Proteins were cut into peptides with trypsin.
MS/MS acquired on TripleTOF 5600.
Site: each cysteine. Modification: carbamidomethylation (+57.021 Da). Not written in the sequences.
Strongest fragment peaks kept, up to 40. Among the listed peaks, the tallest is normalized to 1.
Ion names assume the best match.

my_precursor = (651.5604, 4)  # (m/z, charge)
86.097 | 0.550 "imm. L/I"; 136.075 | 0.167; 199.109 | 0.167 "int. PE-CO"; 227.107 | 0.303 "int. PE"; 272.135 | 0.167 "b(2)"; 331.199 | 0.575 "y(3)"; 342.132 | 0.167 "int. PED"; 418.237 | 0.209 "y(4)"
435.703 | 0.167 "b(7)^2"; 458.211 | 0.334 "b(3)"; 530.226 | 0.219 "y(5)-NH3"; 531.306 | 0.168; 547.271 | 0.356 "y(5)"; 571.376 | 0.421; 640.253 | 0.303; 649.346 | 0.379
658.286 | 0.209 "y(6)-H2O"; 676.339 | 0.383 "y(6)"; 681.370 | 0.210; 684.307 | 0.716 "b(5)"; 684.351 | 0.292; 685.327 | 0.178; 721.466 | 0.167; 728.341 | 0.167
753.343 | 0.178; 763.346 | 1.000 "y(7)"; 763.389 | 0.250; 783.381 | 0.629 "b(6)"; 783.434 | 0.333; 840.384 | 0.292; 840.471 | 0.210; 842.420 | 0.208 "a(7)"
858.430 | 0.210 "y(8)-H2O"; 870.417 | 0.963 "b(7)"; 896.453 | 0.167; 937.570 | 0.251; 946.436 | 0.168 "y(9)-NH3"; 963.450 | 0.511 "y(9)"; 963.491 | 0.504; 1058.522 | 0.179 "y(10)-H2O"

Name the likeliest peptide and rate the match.
DRWPEVSPEDTQSLSLSEESPSK - secure, 99%